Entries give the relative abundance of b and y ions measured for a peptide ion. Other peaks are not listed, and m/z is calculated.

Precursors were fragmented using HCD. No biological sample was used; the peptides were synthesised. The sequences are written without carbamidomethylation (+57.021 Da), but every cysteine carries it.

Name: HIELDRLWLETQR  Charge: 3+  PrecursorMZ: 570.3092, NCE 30
x = 175.119 I = 4 ion = y1
x = 251.150 I = 18 ion = b2
x = 303.178 I = 1 ion = y2
x = 380.193 I = 1 ion = b3
x = 382.706 I = 2 ion = b6(2+)
x = 404.225 I = 4 ion = y3
x = 439.248 I = 1 ion = b7(2+)
x = 493.277 I = 1 ion = b4
x = 532.288 I = 2 ion = b8(2+)
x = 533.268 I = 3 ion = y4
x = 551.312 I = 9 ion = y8(2+)
x = 588.830 I = 2 ion = b9(2+)
x = 608.304 I = 2 ion = b5
x = 608.825 I = 2 ion = y9(2+)
x = 646.352 I = 4 ion = y5
x = 653.351 I = 3 ion = b10(2+)
x = 665.367 I = 11 ion = y10(2+)
x = 703.875 I = 1 ion = b11(2+)
x = 729.889 I = 100 ion = y11(2+)
x = 767.904 I = 1 ion = b12(2+)
x = 786.431 I = 60 ion = y12(2+)
x = 832.431 I = 3 ion = y6
x = 945.515 I = 2 ion = y7
x = 1063.568 I = 1 ion = b8

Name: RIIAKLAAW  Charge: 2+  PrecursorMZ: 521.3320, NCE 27
x = 205.097 I = 100 ion = y1
x = 270.192 I = 3 ion = b2
x = 276.134 I = 42 ion = y2
x = 347.171 I = 5 ion = y3
x = 348.250 I = 4 ion = b6(2+)
x = 383.277 I = 12 ion = b3
x = 383.769 I = 30 ion = b7(2+)
x = 419.287 I = 54 ion = b8(2+)
x = 454.314 I = 18 ion = b4
x = 460.255 I = 3 ion = y4
x = 582.409 I = 24 ion = b5
x = 588.350 I = 3 ion = y5
x = 659.388 I = 3 ion = y6
x = 695.493 I = 21 ion = b6
x = 766.530 I = 46 ion = b7

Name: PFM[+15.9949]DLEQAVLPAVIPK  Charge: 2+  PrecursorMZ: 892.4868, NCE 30
x = 147.113 I = 20 ion = y1
x = 244.166 I = 100 ion = y2
x = 245.128 I = 16 ion = b2
x = 357.250 I = 25 ion = y3
x = 392.164 I = 14 ion = b3
x = 507.191 I = 24 ion = b4
x = 620.275 I = 13 ion = b5
x = 624.408 I = 42 ion = y6
x = 737.492 I = 19 ion = y7
x = 749.317 I = 13 ion = b6
x = 836.560 I = 12 ion = y8
x = 907.598 I = 23 ion = y9
x = 948.413 I = 24 ion = b8
x = 1035.656 I = 17 ion = y10
x = 1047.482 I = 34 ion = b9
x = 1160.566 I = 34 ion = b10
x = 1164.699 I = 22 ion = y11

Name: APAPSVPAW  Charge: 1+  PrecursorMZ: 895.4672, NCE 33
x = 169.097 I = 65 ion = b2
x = 205.097 I = 11 ion = y1
x = 240.134 I = 24 ion = b3
x = 276.134 I = 19 ion = y2
x = 337.187 I = 40 ion = b4
x = 373.187 I = 100 ion = y3
x = 424.219 I = 11 ion = b5
x = 472.255 I = 9 ion = y4
x = 523.287 I = 34 ion = b6
x = 620.340 I = 2 ion = b7
x = 656.340 I = 14 ion = y6
x = 691.377 I = 2 ion = b8
x = 727.377 I = 1 ion = y7
x = 824.430 I = 2 ion = y8

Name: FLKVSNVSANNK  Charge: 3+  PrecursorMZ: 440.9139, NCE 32
x = 131.081 I = 8 ion = y2(2+)
x = 147.113 I = 21 ion = y1
x = 261.156 I = 23 ion = y2
x = 261.160 I = 23 ion = b2
x = 316.672 I = 2 ion = y6(2+)
x = 345.203 I = 3 ion = b6(2+)
x = 375.199 I = 20 ion = y3
x = 389.255 I = 5 ion = b3
x = 446.236 I = 42 ion = y4
x = 488.323 I = 9 ion = b4
x = 530.791 I = 10 ion = y10(2+)
x = 530.793 I = 10 ion = b10(2+)
x = 533.268 I = 100 ion = y5
x = 575.355 I = 6 ion = b5
x = 689.398 I = 24 ion = b6
x = 788.466 I = 3 ion = b7
x = 833.411 I = 4 ion = y8
x = 932.480 I = 5 ion = y9

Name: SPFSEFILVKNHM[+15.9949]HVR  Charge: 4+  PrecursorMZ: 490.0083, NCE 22
x = 185.092 I = 19 ion = b2
x = 279.644 I = 3 ion = y4(2+)
x = 332.160 I = 6 ion = b3
x = 346.187 I = 3 ion = y8(3+)
x = 383.882 I = 9 ion = y9(3+)
x = 405.195 I = 3 ion = y6(2+)
x = 411.246 I = 3 ion = y3
x = 421.577 I = 6 ion = y10(3+)
x = 467.250 I = 2 ion = b12(3+)
x = 469.243 I = 11 ion = y7(2+)
x = 470.599 I = 8 ion = y11(3+)
x = 513.614 I = 6 ion = y12(3+)
x = 518.777 I = 31 ion = y8(2+)
x = 542.624 I = 33 ion = y13(3+)
x = 548.235 I = 3 ion = b5
x = 575.319 I = 58 ion = y9(2+)
x = 591.647 I = 100 ion = y14(3+)
x = 623.998 I = 13 ion = y15(3+)
x = 631.843 I = 8 ion = b11(2+)
x = 631.861 I = 8 ion = y10(2+)
x = 695.304 I = 18 ion = b6
x = 705.395 I = 9 ion = y11(2+)
x = 769.917 I = 7 ion = y12(2+)
x = 808.388 I = 9 ion = b7
x = 813.433 I = 7 ion = y13(2+)

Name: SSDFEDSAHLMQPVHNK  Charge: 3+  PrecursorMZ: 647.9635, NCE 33
x = 147.113 I = 24 ion = y1
x = 175.071 I = 63 ion = b2
x = 261.156 I = 62 ion = y2
x = 290.098 I = 61 ion = b3
x = 398.215 I = 79 ion = y3
x = 437.167 I = 4 ion = b4
x = 497.283 I = 6 ion = y4
x = 552.293 I = 32 ion = y9(2+)
x = 587.811 I = 6 ion = y10(2+)
x = 594.336 I = 100 ion = y5
x = 631.327 I = 29 ion = y11(2+)
x = 688.841 I = 58 ion = y12(2+)
x = 722.394 I = 5 ion = y6
x = 753.362 I = 60 ion = y13(2+)
x = 826.896 I = 51 ion = y14(2+)
x = 853.435 I = 53 ion = y7
x = 884.410 I = 72 ion = y15(2+)
x = 927.926 I = 15 ion = y16(2+)
x = 966.519 I = 51 ion = y8
x = 1103.578 I = 24 ion = y9

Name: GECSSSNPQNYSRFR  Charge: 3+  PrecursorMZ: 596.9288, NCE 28
x = 175.119 I = 2 ion = y1
x = 187.071 I = 16 ion = b2
x = 347.102 I = 9 ion = b3
x = 421.717 I = 1 ion = y6(2+)
x = 485.746 I = 1 ion = y7(2+)
x = 534.273 I = 26 ion = y8(2+)
x = 591.294 I = 14 ion = y9(2+)
x = 634.810 I = 23 ion = y10(2+)
x = 678.326 I = 51 ion = y11(2+)
x = 721.842 I = 100 ion = y12(2+)
x = 801.858 I = 98 ion = y13(2+)

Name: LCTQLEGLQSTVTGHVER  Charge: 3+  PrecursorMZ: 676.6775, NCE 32
x = 175.119 I = 20 ion = y1
x = 202.119 I = 2 ion = y3(2+)
x = 270.648 I = 3 ion = y4(2+)
x = 274.122 I = 56 ion = b2
x = 304.162 I = 12 ion = y2
x = 349.683 I = 10 ion = y6(2+)
x = 375.170 I = 9 ion = b3
x = 399.217 I = 4 ion = y7(2+)
x = 403.230 I = 16 ion = y3
x = 449.741 I = 5 ion = y8(2+)
x = 493.257 I = 10 ion = y9(2+)
x = 503.228 I = 14 ion = b4
x = 540.289 I = 15 ion = y4
x = 557.286 I = 15 ion = y10(2+)
x = 597.310 I = 46 ion = y5
x = 613.828 I = 5 ion = y11(2+)
x = 616.312 I = 6 ion = b5
x = 642.339 I = 30 ion = y12(2+)
x = 698.358 I = 100 ion = y6
x = 706.860 I = 28 ion = y13(2+)
x = 763.402 I = 30 ion = y14(2+)
x = 797.426 I = 44 ion = y7
x = 802.376 I = 11 ion = b7
x = 827.431 I = 9 ion = y15(2+)
x = 877.955 I = 23 ion = y16(2+)
x = 898.474 I = 37 ion = y8
x = 915.460 I = 3 ion = b8
x = 957.971 I = 3 ion = y17(2+)
x = 985.506 I = 81 ion = y9
x = 1043.519 I = 1 ion = b9
x = 1113.565 I = 43 ion = y10
x = 1226.649 I = 6 ion = y11
x = 1283.670 I = 25 ion = y12
x = 1412.713 I = 13 ion = y13
x = 1525.797 I = 9 ion = y14

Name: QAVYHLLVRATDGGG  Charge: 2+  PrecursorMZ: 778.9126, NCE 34
x = 200.103 I = 52 ion = b2
x = 299.171 I = 53 ion = b3
x = 462.235 I = 12 ion = b4
x = 548.299 I = 29 ion = y11(2+)
x = 599.294 I = 12 ion = b5
x = 629.831 I = 14 ion = y12(2+)
x = 633.295 I = 33 ion = y7
x = 732.363 I = 30 ion = y8
x = 845.448 I = 86 ion = y9
x = 958.532 I = 100 ion = y10
x = 1095.591 I = 72 ion = y11
x = 1258.654 I = 37 ion = y12
x = 1357.722 I = 18 ion = y13